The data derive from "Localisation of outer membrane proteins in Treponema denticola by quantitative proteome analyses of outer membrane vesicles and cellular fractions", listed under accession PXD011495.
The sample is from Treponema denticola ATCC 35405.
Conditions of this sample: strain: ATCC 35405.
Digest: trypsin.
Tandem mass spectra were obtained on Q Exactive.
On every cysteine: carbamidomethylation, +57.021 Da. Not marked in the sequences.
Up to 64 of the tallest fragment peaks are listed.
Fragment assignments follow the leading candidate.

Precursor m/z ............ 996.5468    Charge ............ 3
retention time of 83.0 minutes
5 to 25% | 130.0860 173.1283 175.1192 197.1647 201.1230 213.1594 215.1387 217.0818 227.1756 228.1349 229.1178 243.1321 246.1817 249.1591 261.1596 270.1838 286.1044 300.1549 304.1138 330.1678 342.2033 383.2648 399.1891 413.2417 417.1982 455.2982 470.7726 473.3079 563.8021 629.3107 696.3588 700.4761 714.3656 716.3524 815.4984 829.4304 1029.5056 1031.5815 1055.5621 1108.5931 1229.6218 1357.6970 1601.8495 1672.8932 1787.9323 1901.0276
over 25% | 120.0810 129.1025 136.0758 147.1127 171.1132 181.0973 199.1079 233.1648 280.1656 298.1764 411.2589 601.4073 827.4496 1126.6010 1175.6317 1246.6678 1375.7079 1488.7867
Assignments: 147.1127 -> y1, 246.1817 -> y2, 473.3079 -> y4, 601.4073 -> y5, 700.4761 -> y6, 815.4984 -> y7, 1031.5815 -> y9, 1175.6317 -> y11, 1246.6678 -> y12, 1375.7079 -> y13, 1488.7867 -> y14, 1601.8495 -> y15, 1672.8932 -> y16, 1787.9323 -> y17, 1901.0276 -> y18, 261.1596 -> b2, 129.1025 -> y1-H2O, 130.0860 -> y1-NH3, 455.2982 -> y4-H2O, 1229.6218 -> y12-NH3, 1357.6970 -> y13-H2O, 233.1648 -> a2, 171.1132 -> internal-PT-CO, 173.1283 -> internal-TV-CO, 181.0973 -> internal-PT-H2O, 199.1079 -> internal-PT, 201.1230 -> internal-TV, 213.1594 -> internal-VL, 215.1387 -> internal-EI-CO, 217.0818 -> internal-SE, 227.1756 -> internal-IL, 228.1349 -> internal-NL, 229.1178 -> internal-LD, 243.1321 -> internal-EI, 280.1656 -> internal-PTV-H2O, 286.1044 -> internal-SSE-H2O, 298.1764 -> internal-PTV, 300.1549 -> internal-LDA, 304.1138 -> internal-SSE, 330.1678 -> internal-SEI, 342.2033 -> internal-ILD, 411.2589 -> internal-PTVL, 413.2417 -> internal-ILDA, 417.1982 -> internal-LSSE, 120.0810 -> Imm-F
Top candidate: LFPTVLSSEILDALIEAGSTDDVKNLVK (high, 99%)
Molecular formula: C134H223N31O45 | Calculated mass: 2986.6114 Da | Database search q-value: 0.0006 | From protein: Transcription elongation factor GreA (greA, Q73J81) | Taxon: Treponema denticola